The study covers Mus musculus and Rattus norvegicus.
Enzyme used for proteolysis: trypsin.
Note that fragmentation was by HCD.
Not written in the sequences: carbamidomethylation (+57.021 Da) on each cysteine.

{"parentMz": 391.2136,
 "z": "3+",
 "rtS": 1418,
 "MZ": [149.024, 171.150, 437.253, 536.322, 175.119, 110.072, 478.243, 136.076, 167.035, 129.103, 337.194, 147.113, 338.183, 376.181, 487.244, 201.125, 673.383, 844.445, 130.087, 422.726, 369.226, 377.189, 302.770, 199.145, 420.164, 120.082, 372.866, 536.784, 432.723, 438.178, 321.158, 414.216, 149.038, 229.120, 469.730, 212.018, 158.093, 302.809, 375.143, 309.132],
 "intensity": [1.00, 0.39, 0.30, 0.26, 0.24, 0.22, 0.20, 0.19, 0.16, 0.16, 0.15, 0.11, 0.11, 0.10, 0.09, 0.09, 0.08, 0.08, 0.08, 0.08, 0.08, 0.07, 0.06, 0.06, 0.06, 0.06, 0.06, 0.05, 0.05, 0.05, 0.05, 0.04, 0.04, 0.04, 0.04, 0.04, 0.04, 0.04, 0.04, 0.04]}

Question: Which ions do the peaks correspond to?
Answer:
171.150  a2
437.253  y3
536.322  y4
175.119  y1
110.072  imm H
478.243  y8-H2O++
136.076  imm Y
337.194  y5++
338.183  y2
487.244  y8++
201.125  int(VE-CO)
673.383  y5
844.445  y7
422.726  y7++
199.145  b2
536.784  y9++
438.178  int(EGNH)
321.158  y2-NH3
414.216  y7-NH3++
229.120  int(VE)
158.093  y1-NH3
309.132  int(GNH)

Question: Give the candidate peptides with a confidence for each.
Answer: VVEGNHVVYR, probability 99%

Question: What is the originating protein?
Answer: Cytohesin-3 (Cyth3, O08967, Mus musculus), residues 350 to 359 (shared; other genes: 2).